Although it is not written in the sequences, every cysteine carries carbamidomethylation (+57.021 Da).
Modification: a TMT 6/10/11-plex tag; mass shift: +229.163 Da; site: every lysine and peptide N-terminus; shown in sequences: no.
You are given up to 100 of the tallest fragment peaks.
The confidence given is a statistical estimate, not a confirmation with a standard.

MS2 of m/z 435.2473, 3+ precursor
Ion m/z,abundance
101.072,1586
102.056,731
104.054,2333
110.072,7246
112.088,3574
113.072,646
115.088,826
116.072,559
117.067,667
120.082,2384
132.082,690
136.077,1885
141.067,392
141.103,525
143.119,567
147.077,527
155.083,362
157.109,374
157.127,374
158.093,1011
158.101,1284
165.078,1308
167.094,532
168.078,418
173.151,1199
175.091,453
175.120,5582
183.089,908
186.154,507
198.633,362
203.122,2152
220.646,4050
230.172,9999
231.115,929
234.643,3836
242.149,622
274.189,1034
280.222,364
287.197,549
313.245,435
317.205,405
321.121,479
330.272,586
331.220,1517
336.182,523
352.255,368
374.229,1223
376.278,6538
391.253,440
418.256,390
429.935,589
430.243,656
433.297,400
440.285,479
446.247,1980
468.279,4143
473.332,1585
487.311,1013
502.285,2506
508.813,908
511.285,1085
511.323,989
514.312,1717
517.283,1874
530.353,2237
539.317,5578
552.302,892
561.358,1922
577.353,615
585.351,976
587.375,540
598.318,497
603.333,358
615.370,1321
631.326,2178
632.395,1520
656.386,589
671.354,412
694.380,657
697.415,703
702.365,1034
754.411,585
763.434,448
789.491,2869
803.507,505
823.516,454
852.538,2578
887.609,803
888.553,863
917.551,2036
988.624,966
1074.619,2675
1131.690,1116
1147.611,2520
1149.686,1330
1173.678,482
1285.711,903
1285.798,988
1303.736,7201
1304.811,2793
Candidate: SEANAASLRR
How sure: 90%
Other contenders: nothing close
Modifications: only the fixed ones
Molecular formula: C50[13C]4H95N18[15N]O18
Explained intensity: 28%
Bond coverage: 7 of 9
Protein match: DUF4124 domain-containing protein (H16_A2334, Q0K991)
Protein positions: 175-184
Order not fixed by the main ion series: A6-L8
Ions assigned: y1+ at 175.12; y2+ at 331.22; b1+ at 317.21; b2+ at 446.25; b3+ at 517.28; b4+ at 631.33; b5+ at 702.37; y1-H2O+ at 157.11; y1-NH3+ at 158.09; y4-NH3+ at 514.31; y5-NH3+ at 585.35; y6-NH3+ at 656.39; a2+ at 418.26; a4+ at 603.33; precursor+ at 1303.74; imm E at 102.06; imm R-NH3 at 112.09; cleaved tag at 230.17

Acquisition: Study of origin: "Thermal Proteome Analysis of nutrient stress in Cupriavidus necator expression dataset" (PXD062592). Organism of origin: Cupriavidus necator H16. Experimental condition: strain: H16; material: cells. Enzyme: trypsin. MS instrument: Q Exactive. Peaks come from MaxQuant's processed lists, in which most multiply charged fragments are given as 1+.